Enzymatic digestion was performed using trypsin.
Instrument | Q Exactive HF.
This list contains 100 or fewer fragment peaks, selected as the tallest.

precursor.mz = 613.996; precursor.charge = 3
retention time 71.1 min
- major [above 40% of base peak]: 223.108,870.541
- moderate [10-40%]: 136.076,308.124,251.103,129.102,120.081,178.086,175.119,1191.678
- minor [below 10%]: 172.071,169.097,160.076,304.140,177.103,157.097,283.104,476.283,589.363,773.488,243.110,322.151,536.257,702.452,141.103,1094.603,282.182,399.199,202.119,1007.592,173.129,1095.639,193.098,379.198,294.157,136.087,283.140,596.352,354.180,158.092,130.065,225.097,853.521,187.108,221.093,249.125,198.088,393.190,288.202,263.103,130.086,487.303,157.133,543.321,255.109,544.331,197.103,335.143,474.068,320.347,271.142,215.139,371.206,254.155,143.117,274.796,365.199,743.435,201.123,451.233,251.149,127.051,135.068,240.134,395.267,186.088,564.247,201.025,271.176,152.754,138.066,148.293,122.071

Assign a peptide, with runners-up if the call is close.
SYGVGNAPSHPALLSTLR
Confidence: firm

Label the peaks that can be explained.
a2 at 223.108, y8 at 870.541, Y immonium at 136.076, b3 at 308.124, b2 at 251.103, int GV-CO at 129.102, y1 at 175.119, y11 at 1191.678, int GN at 172.071, int AP at 169.097, int PSH-H2O at 304.140, int GV at 157.097, y4 at 476.283, y5 at 589.363, y7 at 773.488, int GNA at 243.110, int PSH at 322.151, y6 at 702.452, int AP-CO at 141.103, int PAL at 282.182, y9 at 1007.592, int LS-CO at 173.129, int YG-CO at 193.098, int NAP at 283.140, y11^2+ at 596.352, y1-NH3 at 158.092, int SH at 225.097, y8-NH3 at 853.521, int YG at 221.093, int APSH at 393.190, y2 at 288.202, int SH-CO at 197.103, int VGN at 271.142, int TL at 215.139, int LS at 201.123, int PALL at 395.267, int NA at 186.088, y2-NH3 at 271.176

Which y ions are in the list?
y1, y2, y4, y5, y6, y7, y8, y9 and y11.